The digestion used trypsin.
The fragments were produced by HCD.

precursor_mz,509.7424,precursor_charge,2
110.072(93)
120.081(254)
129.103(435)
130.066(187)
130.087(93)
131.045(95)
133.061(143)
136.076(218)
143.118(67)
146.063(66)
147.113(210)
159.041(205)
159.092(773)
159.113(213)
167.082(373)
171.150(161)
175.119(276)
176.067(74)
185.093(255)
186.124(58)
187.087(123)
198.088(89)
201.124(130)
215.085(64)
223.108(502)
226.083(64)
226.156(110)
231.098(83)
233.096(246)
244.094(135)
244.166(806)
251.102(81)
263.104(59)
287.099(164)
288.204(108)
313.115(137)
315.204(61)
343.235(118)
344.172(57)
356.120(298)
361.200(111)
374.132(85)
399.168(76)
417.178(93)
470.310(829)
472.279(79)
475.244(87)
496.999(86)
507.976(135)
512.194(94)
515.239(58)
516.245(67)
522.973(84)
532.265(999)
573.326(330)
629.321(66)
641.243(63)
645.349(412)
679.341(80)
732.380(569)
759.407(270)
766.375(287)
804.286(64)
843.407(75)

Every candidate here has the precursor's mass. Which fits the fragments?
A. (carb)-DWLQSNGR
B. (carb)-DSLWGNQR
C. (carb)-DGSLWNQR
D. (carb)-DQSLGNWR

Best fit: D

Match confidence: 0.99
What each peak is: 175.119 y1, 361.200 y2, 475.244 y3, 532.265 y4, 645.349 y5, 732.380 y6, 159.041 b1, 287.099 b2, 374.132 b3, 344.172 y2-NH3, 515.239 y4-NH3, 843.407 y7-NH3, 356.120 b3-H2O, 131.045 a1, 159.092 immonium W